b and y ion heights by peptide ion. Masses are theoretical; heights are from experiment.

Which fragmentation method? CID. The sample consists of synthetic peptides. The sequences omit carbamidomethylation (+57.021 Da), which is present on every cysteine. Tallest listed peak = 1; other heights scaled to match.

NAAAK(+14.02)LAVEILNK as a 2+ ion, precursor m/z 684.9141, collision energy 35
[257.124,0.12] (b3)
[261.156,0.42] (y2)
[292.182,0.02] (b6²⁺)
[327.700,0.06] (b7²⁺)
[328.162,0.08] (b4)
[358.221,0.04] (y6²⁺)
[374.240,0.32] (y3)
[393.740,0.02] (y7²⁺)
[441.756,0.25] (b9²⁺)
[450.282,0.02] (y8²⁺)
[470.272,0.09] (b5)
[487.324,0.48] (y4)
[498.298,0.21] (b10²⁺)
[521.337,0.07] (y9²⁺)
[554.840,0.22] (b11²⁺)
[556.856,0.18] (y10²⁺)
[583.356,0.49] (b6)
[592.374,0.43] (y11²⁺)
[611.861,0.15] (b12²⁺)
[616.366,0.24] (y5)
[627.893,0.39] (y12²⁺)
[654.393,0.54] (b7)
[715.435,0.16] (y6)
[753.462,0.53] (b8)
[786.472,0.30] (y7)
[882.504,1.00] (b9)
[899.556,0.35] (y8)
[995.588,0.88] (b10)
[1041.667,0.15] (y9)
[1108.672,0.69] (b11)
[1112.704,0.10] (y10)
[1183.741,0.05] (y11)
[1222.715,0.31] (b12)
[1254.778,0.01] (y12)

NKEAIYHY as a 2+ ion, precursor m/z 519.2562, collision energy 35
[182.081,0.05] (y1)
[243.145,0.22] (b2)
[319.140,0.27] (y2)
[372.188,0.31] (b3)
[398.187,0.03] (y6²⁺)
[428.719,0.66] (b7²⁺)
[443.225,0.12] (b4)
[462.235,0.28] (y7²⁺)
[482.203,0.38] (y3)
[556.309,0.23] (b5)
[595.287,0.22] (y4)
[666.325,0.72] (y5)
[719.372,0.31] (b6)
[795.367,1.00] (y6)
[856.431,0.07] (b7)

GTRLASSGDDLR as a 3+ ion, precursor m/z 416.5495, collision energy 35
[175.119,0.03] (y1)
[250.153,0.08] (b5²⁺)
[259.632,0.05] (y4²⁺)
[288.203,0.44] (y2)
[293.669,0.08] (b6²⁺)
[331.659,0.26] (y6²⁺)
[337.185,0.18] (b7²⁺)
[365.696,0.15] (b8²⁺)
[375.175,0.18] (y7²⁺)
[403.230,0.15] (y3)
[410.693,1.00] (y8²⁺)
[480.723,0.23] (b10²⁺)
[499.299,0.21] (b5)
[518.257,0.21] (y4)
[545.286,0.03] (y10²⁺)
[575.278,0.36] (y5)
[586.331,0.21] (b6)
[662.310,0.10] (y6)
[673.363,0.08] (b7)
[749.342,0.05] (y7)

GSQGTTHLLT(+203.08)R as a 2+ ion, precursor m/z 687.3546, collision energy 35
[273.119,0.02] (b3)
[330.141,0.06] (b4)
[421.740,0.03] (y5²⁺)
[431.188,0.10] (b5)
[479.246,0.36] (y2)
[522.788,0.04] (y7²⁺)
[532.236,0.12] (b6)
[551.299,0.21] (y8²⁺)
[592.330,0.54] (y3)
[600.299,0.02] (b10²⁺)
[615.328,0.21] (y9²⁺)
[658.844,0.09] (y10²⁺)
[669.295,1.00] (b7)
[705.414,0.38] (y4)
[782.379,0.55] (b8)
[842.473,0.65] (y5)
[895.463,0.59] (b9)
[943.521,0.49] (y6)
[1044.568,0.16] (y7)
[1101.590,0.31] (y8)
[1199.590,0.14] (b10)

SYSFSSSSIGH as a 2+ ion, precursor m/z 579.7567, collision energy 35
[213.098,0.05] (y2)
[251.103,0.28] (b2)
[326.182,0.05] (y3)
[338.135,0.15] (b3)
[411.193,0.01] (y8²⁺)
[413.214,0.16] (y4)
[454.709,0.11] (y9²⁺)
[485.203,0.10] (b4)
[500.246,0.27] (y5)
[536.241,0.23] (y10²⁺)
[572.235,0.10] (b5)
[587.278,0.15] (y6)
[659.267,0.07] (b6)
[674.310,0.52] (y7)
[746.299,0.07] (b7)
[821.379,0.26] (y8)
[833.331,0.02] (b8)
[908.411,1.00] (y9)
[946.415,0.01] (b9)

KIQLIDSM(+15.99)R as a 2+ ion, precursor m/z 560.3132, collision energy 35
[242.186,0.25] (b2)
[370.245,0.12] (b3)
[409.186,0.94] (y3)
[473.257,0.06] (b8²⁺)
[483.329,0.25] (b4)
[496.266,0.12] (y8²⁺)
[524.213,0.62] (y4)
[596.413,0.25] (b5)
[637.297,0.62] (y5)
[711.440,1.00] (b6)
[750.381,0.81] (y6)
[798.472,0.12] (b7)
[878.440,1.00] (y7)
[991.524,0.62] (y8)

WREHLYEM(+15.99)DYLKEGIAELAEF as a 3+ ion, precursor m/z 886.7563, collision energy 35
[295.129,0.02] (y2)
[366.166,0.04] (y3)
[479.250,0.02] (y4)
[507.743,0.02] (b7²⁺)
[581.261,0.02] (b8²⁺)
[608.293,0.02] (y5)
[609.289,0.02] (b4)
[638.774,0.09] (b9²⁺)
[679.330,0.04] (y6)
[720.306,0.11] (b10²⁺)
[722.373,0.07] (b5)
[749.377,0.04] (y13²⁺)
[776.848,0.26] (b11²⁺)
[792.414,0.02] (y7)
[822.895,0.18] (y14²⁺)
[840.896,0.09] (b12²⁺)
[849.435,0.02] (y8)
[905.417,0.09] (b13²⁺)
[933.928,0.05] (b14²⁺)
[968.948,0.02] (y16²⁺)
[978.478,0.04] (y9)
[990.470,0.32] (b15²⁺)
[1025.988,0.23] (b16²⁺)
[1090.510,0.60] (b17²⁺)
[1106.573,0.05] (y10)
[1147.052,0.56] (b18²⁺)
[1182.570,1.00] (b19²⁺)
[1219.657,0.04] (y11)
[1247.091,0.28] (b20²⁺)

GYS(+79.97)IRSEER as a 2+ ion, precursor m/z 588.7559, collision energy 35
[175.119,0.09] (y1)
[221.092,0.02] (b2)
[304.162,1.00] (y2)
[329.141,0.01] (b5²⁺)
[338.672,0.17] (y5²⁺)
[388.090,0.03] (b3)
[395.214,0.77] (y6²⁺)
[433.204,0.02] (y3)
[437.179,0.01] (b7²⁺)
[478.714,0.44] (y7²⁺)
[501.700,0.02] (b8²⁺)
[520.236,0.12] (y4)
[560.245,0.10] (y8²⁺)
[657.276,0.08] (b5)
[676.337,0.08] (y5)
[744.308,0.05] (b6)
[789.421,0.04] (y6)
[873.350,0.32] (b7)
[956.420,0.02] (y7)
[1002.393,0.10] (b8)

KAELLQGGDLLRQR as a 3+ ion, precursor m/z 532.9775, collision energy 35
[175.119,0.02] (y1)
[329.182,0.02] (b3)
[343.227,0.16] (y5²⁺)
[442.266,0.04] (b4)
[457.762,0.05] (y8²⁺)
[513.285,0.07] (b10²⁺)
[521.791,0.14] (y9²⁺)
[555.350,0.03] (b5)
[572.363,0.01] (y4)
[578.333,0.20] (y10²⁺)
[634.875,0.23] (y11²⁺)
[647.878,0.02] (b12²⁺)
[683.409,0.01] (b6)
[685.447,0.03] (y5)
[699.397,0.48] (y12²⁺)
[711.907,0.02] (b13²⁺)
[734.915,1.00] (y13²⁺)
[740.430,0.08] (b7)
[912.479,0.03] (b9)

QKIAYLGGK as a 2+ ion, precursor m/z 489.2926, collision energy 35
[261.156,0.14] (y3)
[370.245,0.14] (b3)
[374.240,0.29] (y4)
[537.303,0.29] (y5)
[608.340,0.57] (y6)
[721.424,1.00] (y7)